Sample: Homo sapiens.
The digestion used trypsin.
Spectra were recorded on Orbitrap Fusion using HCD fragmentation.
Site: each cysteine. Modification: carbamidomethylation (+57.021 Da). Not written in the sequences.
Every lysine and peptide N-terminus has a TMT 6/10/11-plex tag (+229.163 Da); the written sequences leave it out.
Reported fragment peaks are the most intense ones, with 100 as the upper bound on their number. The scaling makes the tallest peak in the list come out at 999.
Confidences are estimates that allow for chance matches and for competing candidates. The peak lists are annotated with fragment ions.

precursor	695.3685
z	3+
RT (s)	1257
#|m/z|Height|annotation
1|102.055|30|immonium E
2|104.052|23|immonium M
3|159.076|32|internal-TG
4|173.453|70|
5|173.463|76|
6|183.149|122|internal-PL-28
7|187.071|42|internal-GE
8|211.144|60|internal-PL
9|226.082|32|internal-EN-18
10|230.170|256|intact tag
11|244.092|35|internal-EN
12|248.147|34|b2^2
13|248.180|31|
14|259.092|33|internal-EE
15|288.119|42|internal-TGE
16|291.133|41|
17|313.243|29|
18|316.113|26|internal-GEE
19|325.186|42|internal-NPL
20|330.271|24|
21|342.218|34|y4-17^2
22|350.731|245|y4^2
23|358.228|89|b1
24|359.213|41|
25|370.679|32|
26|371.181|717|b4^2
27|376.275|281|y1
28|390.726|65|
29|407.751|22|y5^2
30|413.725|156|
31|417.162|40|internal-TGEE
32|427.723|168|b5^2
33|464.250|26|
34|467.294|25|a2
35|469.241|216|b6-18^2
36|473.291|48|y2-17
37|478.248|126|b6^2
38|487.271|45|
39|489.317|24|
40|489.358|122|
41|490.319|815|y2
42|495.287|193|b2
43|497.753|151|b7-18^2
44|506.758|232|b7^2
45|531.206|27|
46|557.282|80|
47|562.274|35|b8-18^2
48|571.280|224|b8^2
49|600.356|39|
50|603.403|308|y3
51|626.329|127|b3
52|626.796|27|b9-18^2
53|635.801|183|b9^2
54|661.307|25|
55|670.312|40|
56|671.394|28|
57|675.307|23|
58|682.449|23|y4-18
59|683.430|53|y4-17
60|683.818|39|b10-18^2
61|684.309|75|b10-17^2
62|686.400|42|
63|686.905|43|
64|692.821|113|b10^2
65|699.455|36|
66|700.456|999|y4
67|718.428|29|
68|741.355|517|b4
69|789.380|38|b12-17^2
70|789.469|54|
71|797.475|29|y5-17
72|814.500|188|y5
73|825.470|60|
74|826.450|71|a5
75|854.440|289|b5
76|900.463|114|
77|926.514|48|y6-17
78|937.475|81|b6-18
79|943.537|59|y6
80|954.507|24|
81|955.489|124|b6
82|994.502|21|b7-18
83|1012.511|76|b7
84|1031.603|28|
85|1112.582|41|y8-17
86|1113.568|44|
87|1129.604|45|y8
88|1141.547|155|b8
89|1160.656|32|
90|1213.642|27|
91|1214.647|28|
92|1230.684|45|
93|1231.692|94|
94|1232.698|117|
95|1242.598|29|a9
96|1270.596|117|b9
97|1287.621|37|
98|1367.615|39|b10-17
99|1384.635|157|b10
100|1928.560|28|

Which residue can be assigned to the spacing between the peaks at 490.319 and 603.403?
The residue matching the gap of 113.084 is leucine or isoleucine (L/I), residue mass 113.084.

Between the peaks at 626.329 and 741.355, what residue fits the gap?
Difference 115.026, in line with aspartate (D) (residue mass 115.027).

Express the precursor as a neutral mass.
2083.084 Da = 3 × (m/z − 1.00728).

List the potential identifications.
QHMDITGEENPLNK (0.99)

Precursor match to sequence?
The calculated m/z is 695.3664, so the error is +3.0 ppm.

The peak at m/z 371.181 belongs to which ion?
That peak, m/z 371.181, is b4^2: the first 4 residues (QHMD), charge 2+.

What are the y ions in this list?
y1, y2, y3, y4, y5, y6 and y8.